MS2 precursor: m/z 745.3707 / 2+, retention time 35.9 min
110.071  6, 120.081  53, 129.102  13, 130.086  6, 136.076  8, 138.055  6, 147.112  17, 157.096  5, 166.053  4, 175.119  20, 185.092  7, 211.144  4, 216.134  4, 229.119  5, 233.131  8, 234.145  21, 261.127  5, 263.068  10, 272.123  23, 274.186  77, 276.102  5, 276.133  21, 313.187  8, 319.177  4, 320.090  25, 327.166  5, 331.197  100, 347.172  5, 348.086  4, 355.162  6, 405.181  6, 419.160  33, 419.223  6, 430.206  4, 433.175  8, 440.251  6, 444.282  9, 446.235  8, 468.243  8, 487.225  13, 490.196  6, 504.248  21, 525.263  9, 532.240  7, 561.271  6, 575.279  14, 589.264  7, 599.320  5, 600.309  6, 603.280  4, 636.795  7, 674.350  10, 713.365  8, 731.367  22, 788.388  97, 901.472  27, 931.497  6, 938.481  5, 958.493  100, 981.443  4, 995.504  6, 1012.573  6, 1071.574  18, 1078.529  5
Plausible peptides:
1. VGDM[Oxidation]IGIGGVEGDVR: near certain, 99%
Mods: oxidation on M4
Molecular formula: C61H104N18O23S
Monoisotopic mass: 1488.7242 Da
Neutral mass: 1488.727 Da
Order taken from the database: V1-G2, G12-D13
Ions assigned: a2 at 129.102, b2 at 157.096, y1 at 175.119, int(VE) at 229.119, int(M[Oxidation]I-CO) at 233.131, int(M[Oxidation]I) at 261.127, int(DM[Oxidation]) at 263.068, b3 at 272.123, y2 at 274.186, int(GDM[Oxidation]) at 320.090, b4-CH4SO at 355.162, b4 at 419.160, int(GDM[Oxidation]I) at 433.175, y4 at 446.235, b5-CH4SO at 468.243, a5 at 504.248, b6-CH4SO at 525.263, b5 at 532.240, a6 at 561.271, y5 at 575.279, b6 at 589.264, y6 at 674.350, precursor-CH4SO 2+ at 713.365, y7 at 731.367, y8 at 788.388, y9 at 901.472, y10 at 958.493, y11 at 1071.574

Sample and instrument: Digest: trypsin. The spectra come from Q Exactive, and fragmentation was by HCD.